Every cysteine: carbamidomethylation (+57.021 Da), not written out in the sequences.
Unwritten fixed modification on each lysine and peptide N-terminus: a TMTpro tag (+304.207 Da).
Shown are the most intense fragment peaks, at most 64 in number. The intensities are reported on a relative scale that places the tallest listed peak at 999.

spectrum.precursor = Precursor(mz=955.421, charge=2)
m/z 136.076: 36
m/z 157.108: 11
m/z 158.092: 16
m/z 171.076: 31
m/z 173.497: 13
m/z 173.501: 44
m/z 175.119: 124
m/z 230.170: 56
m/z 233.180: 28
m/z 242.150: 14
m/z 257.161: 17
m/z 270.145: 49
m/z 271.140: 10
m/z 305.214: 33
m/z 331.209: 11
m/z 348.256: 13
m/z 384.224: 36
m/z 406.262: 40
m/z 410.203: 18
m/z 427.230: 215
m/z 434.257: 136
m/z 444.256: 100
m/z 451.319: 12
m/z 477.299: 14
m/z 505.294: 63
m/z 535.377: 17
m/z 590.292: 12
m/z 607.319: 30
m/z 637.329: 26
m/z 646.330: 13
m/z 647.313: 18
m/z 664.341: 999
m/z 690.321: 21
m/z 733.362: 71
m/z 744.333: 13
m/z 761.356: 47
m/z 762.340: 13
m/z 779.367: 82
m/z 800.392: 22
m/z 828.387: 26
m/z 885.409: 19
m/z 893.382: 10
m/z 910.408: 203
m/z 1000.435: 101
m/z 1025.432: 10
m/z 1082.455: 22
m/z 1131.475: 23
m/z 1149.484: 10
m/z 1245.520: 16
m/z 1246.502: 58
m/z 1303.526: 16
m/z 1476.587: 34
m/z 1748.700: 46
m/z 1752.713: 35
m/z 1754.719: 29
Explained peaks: 175.119 -> y1 +R, 331.209 -> y3 +GV, 444.256 -> y4 +P[+15.9949], 607.319 -> y5 +Y, 664.341 -> y6 +G, 779.367 -> y7 +D, 910.408 -> y8 +M, 1025.432 -> y9 +D, 1082.455 -> y10 +G, 1245.520 -> y11 +Y, 1476.587 -> y13 +AC, 434.257 -> b1 +E, 505.294 -> b2 +A, 828.387 -> b4 +CY, 885.409 -> b5 +G, 1000.435 -> b6 +D, 1131.475 -> b7 +M, 1246.502 -> b8 +D, 1303.526 -> b9 +G, 157.108 -> y1-H2O, 158.092 -> y1-NH3, 257.161 -> y2-NH3, 427.230 -> y4-NH3, 590.292 -> y5-NH3, 761.356 -> y7-H2O, 762.340 -> y7-NH3, 893.382 -> y8-NH3, 647.313 -> b3-H2O, 406.262 -> a1, 477.299 -> a2, 637.329 -> a3, 800.392 -> a4, 171.076 -> P[+15.9949]G internal, 270.145 -> P[+15.9949]GV internal, 136.076 -> imm Y, 305.214 -> cleaved tag
Shortlist: {"EACYGDMDGYP[+15.9949]GVR": "99%"}
Modified residues: oxidation on P11
Formula: C74[13C]7H121N19[15N]2O28S2
Source protein: Brevican core protein (Bcan, P55068)
Location: 221-234
Taxon: Rattus norvegicus

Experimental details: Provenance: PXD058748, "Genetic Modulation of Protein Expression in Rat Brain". Biological source: Rattus norvegicus. Recorded for this sample: material: whole brain. The proteins were cleaved with trypsin. MS2 spectra: HCD, acquired on Orbitrap Fusion.